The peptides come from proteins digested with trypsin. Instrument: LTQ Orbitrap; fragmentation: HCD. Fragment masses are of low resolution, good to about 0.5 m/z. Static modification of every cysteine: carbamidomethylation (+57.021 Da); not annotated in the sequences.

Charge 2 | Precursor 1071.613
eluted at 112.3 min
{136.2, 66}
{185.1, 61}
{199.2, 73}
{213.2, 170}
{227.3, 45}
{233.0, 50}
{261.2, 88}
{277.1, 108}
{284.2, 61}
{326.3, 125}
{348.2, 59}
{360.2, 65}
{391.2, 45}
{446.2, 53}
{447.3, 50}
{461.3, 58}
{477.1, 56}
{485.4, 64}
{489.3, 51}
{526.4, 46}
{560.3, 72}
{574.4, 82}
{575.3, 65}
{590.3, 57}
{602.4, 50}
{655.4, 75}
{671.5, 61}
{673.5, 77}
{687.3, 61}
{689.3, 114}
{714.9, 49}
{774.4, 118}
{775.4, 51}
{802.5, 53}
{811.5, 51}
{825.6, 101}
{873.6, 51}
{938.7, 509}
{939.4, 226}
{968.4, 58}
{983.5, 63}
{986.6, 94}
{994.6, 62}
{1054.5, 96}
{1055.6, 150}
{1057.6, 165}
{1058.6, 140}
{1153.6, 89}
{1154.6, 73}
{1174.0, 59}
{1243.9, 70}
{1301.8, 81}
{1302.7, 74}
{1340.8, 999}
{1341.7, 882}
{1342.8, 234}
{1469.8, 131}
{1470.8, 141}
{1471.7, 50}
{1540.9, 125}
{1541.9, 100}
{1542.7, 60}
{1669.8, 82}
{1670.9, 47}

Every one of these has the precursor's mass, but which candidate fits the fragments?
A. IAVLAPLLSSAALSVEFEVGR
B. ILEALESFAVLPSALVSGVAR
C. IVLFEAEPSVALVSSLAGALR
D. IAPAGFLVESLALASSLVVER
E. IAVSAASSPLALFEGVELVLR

IVLFEAEPSVALVSSLAGALR, option C. Ion matches (b and y): 3 for A, 2 for B, 16 for C, 2 for D and 5 for E.

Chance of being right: 99%
Marked peaks: 1340.8 -> y14+ | 1341.7 -> y14+ iso1 | 213.2 -> b2+ | 1057.6 -> y11+ | 1470.8 -> y15+ iso1 | 1058.6 -> y11+ iso1 | 1469.8 -> y15+ | 326.3 -> b3+ | 1540.9 -> y16+ | 774.4 -> y8+ | 1541.9 -> y16+ iso1 | 986.6 -> y10+ or b9+ | 1669.8 -> y17+ | 574.4 -> a5+ | 673.5 -> b6+ | 655.4 -> b6-H2O+ | 1243.9 -> y13+ | 687.3 -> y7+ | 185.1 -> a2+ | 968.4 -> b9-H2O+ | 802.5 -> b7+ | 775.4 -> y8+ iso1 | 873.6 -> y9+ | 602.4 -> b5+ | 1670.9 -> y17+ iso1